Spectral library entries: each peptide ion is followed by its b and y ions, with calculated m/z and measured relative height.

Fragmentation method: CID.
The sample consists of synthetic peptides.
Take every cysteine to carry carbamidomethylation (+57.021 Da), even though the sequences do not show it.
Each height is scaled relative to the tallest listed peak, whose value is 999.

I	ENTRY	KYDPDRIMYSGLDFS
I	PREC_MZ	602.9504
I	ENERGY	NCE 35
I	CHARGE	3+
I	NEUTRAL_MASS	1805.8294
m/z|relative abundance|ion
204.0999|1|b3++
253.1183|33|y2
292.1656|3|b2
310.1397|2|b5++
368.1452|17|y3
388.1903|7|b6++
407.1925|30|b3
444.7323|10|b7++
481.2293|6|y4
504.2453|7|b4
510.2526|54|b8++
538.2507|15|y5
591.7842|44|b9++
594.7896|20|y10++
619.2722|7|b5
625.2828|16|y6
635.3002|25|b10++
663.8110|29|b11++
700.8294|8|y12++
720.3530|222|b12++
775.3734|3|b6
777.8665|999|b13++
788.3461|13|y7
851.4007|872|b14++
888.4574|2|b7
919.3866|2|y8
1019.4979|1|b8
1032.4707|3|y9
1182.5612|1|b9

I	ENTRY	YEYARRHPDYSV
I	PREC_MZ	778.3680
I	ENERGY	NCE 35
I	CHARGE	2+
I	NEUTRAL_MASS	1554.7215
m/z|relative abundance|ion
293.1132|6|b2
368.1816|13|y3
437.2143|4|y7++
483.2086|7|y4
488.7410|22|b7++
515.2649|21|y8++
550.7834|20|y9++
580.2613|51|y5
594.7809|999|b9++
632.3151|227|y10++
676.3126|32|b10++
683.3148|19|b5
717.3203|36|y6
839.4158|51|b6
873.4213|20|y7
976.4748|11|b7

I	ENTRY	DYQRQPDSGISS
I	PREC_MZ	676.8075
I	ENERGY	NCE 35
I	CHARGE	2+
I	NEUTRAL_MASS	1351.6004
m/z|relative abundance|ion
193.0819|18|y2
279.0975|12|b2
306.1660|8|y3
363.1874|19|y4
394.6879|1|b6++
407.1561|15|b3
450.2195|38|y5
452.2014|4|b7++
495.7174|4|b8++
524.2281|77|b9++
537.7623|60|y10++
563.2573|178|b4
565.2464|9|y6
580.7702|999|b10++
619.2940|17|y11++
624.2862|898|b11++
662.2991|319|y7
691.3158|549|b5
788.3686|16|b6
790.3577|91|y8
903.3955|109|b7
946.4589|84|y9
990.4276|118|b8
1047.4490|102|b9
1074.5175|26|y10
1160.5331|434|b10
1247.5651|1|b11